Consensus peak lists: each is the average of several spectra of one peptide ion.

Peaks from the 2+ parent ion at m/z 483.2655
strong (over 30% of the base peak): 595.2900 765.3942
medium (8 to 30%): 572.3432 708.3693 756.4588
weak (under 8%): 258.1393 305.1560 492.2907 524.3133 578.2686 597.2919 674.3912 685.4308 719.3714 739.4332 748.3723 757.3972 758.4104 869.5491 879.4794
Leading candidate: SLGLLC(cam)FR
Est. probability: 90%
Also possible: none
Molecular formula: C43H72N12O11S | Calculated mass: 964.5164 Da | Intensity explained: 68%
Annotated peaks: 258.1393 (b3) | 305.1560 (y2-NH3) | 578.2686 (y4-NH3) | 595.2900 (y4) | 708.3693 (y5) | 748.3723 (y6-NH3) | 765.3942 (y6)

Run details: This one is from Zea mays. Dissociation method: CID.